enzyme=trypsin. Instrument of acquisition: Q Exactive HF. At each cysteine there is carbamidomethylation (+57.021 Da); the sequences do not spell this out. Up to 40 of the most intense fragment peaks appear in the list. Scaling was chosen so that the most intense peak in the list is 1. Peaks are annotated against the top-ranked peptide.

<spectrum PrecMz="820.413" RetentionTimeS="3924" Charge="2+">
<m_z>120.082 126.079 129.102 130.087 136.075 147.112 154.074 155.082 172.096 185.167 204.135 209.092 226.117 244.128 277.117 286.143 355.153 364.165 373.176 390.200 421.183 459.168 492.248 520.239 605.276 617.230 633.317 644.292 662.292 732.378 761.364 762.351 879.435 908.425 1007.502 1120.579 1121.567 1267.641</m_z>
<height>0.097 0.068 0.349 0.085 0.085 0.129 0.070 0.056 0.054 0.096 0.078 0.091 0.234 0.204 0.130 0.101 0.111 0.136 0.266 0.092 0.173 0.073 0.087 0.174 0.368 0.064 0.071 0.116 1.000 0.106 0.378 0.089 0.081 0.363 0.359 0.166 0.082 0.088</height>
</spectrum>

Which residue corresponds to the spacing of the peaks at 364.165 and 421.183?
Peak-to-peak difference 57.018; matches glycine (G), residue mass 57.021.

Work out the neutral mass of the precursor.
The value is 1638.811 Da, the product of (m/z − 1.00728) and 2.

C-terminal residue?
Lysine, i.e. K.

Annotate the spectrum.
147.112 y1+ +K | 204.135 y2+ +G | 364.165 y3+ +C | 421.183 y4+ +G | 605.276 y6+ +PS | 662.292 y7+ +G | 761.364 y8+ +V | 908.425 y9+ +F | 1007.502 y10+ +V | 1120.579 y11+ +I | 1267.641 y12+ +F | 244.128 b2+ +DK | 373.176 b3+ +E | 520.239 b4+ +F | 633.317 b5+ +I | 732.378 b6+ +V | 129.102 y1-H2O+ | 130.087 y1-NH3+ | 644.292 y7-H2O+ | 226.117 b2-H2O+ | 492.248 a4+ | 155.082 GP internal | 277.117 EF internal | 390.200 EFI internal | 459.168 PSGCG internal | 120.082 F immonium

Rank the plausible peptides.
DKEFIVFVGPSGCGK
Assignment confidence: 99%

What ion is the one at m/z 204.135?
The signal at m/z 204.135 corresponds to y2+, namely the last 2 residues (GK), charge 1+.

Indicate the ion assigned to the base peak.
The peak at m/z 662.292 is assigned to y7+, which represents the last 7 residues (GPSGCGK), charge 1+.

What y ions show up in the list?
y1, y2, y3, y4, y6, y7, y8, y9, y10, y11 and y12.

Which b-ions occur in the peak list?
b2, b3, b4, b5 and b6.